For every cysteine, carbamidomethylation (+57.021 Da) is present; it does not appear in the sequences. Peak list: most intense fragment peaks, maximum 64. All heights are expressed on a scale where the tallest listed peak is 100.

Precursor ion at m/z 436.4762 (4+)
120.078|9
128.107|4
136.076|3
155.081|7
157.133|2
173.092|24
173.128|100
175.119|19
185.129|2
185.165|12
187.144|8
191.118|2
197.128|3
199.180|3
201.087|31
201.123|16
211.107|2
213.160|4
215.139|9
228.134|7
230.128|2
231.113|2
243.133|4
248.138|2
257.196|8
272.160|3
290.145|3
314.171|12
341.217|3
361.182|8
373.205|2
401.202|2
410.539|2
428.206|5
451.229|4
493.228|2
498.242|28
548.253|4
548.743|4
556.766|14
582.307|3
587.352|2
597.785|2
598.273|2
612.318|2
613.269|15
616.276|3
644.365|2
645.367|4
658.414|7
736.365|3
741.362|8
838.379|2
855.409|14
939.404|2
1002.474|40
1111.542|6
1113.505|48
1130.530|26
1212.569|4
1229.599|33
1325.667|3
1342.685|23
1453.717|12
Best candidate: SLAELVQFNKDHADR, 0.99
PTMs: none
Calculated mass: 1741.8747 Da
Error: +0.5 ppm
Cleavages seen: 13 of 14
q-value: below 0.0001
Protein: Amidase domain-containing protein (SMACR_07005, A0A8S8ZT19)
Matched peaks: 175.12 is y1 | 290.15 is y2 | 361.18 is y3 | 498.24 is y4 | 613.27 is y5 | 741.36 is y6 | 855.41 is y7 | 428.21 is y7 2+ | 1002.47 is y8 | 1130.53 is y9 | 1229.60 is y10 | 410.54 is y10 3+ | 1342.69 is y11 | 736.37 is y12 2+ | 201.12 is b2 | 272.16 is b3 | 401.20 is b4 | 838.38 is y7-NH3 | 493.23 is y8-NH3 2+ | 1113.51 is y9-NH3 | 556.77 is y9-H2O 2+ | 1212.57 is y10-NH3 | 1325.67 is y11-NH3 | 173.13 is a2 | 373.21 is a4 | 157.13 is LA-CO internal | 173.09 is AE-CO internal | 185.13 is LA internal | 185.17 is LV-CO internal | 201.09 is AE internal | 213.16 is LV internal | 215.14 is EL-CO internal | 228.13 is VQ internal | 243.13 is EL internal | 314.17 is LAE internal | 341.22 is LVQ internal | 120.08 is imm(F)

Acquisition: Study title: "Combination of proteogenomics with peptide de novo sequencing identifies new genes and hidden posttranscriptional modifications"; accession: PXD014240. In terms of species, the sample is from Sordaria macrospora. Experimental condition: strain: R19027 (wild type); genotype: wild type; genome: PRJNA391581; material: mycelium; time: 7 days; medium: BMM liquid medium; method: trypsin digestion, pH 8. The digestion used trypsin.